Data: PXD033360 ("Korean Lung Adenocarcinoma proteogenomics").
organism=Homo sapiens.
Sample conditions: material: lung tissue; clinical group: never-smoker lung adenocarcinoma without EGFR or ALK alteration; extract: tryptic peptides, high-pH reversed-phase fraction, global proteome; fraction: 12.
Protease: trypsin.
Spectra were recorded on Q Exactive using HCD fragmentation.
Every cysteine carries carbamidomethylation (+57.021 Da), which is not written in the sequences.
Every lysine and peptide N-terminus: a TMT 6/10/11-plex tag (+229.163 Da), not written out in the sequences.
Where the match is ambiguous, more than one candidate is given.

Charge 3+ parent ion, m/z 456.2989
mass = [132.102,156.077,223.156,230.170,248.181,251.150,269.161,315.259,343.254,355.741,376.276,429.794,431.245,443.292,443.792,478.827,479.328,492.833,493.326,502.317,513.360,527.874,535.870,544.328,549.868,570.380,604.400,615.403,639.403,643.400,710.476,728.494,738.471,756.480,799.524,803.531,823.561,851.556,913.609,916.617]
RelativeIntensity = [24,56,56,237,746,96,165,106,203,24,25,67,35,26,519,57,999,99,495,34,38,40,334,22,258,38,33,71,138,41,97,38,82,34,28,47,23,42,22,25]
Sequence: ILRLM(ox)LLHI
Reliability: very high, 98%
Other candidates: -
Molecular formula: C61[13C]4H116N15[15N]O13S; Calculated mass: 1365.8733 Da; Bond coverage: 4 of 8; Measured neutral mass: 1365.875 Da; Cleavage: one end was not made by the enzyme; Order taken from the database: L2-L6
Interpreted peaks: 493.326 is b6++; 549.868 is b7++; 230.170 is whole tag; 343.254 is b1+; 269.161 is y2+; 315.259 is a1+; 251.150 is y2-H2O+; 132.102 is y1+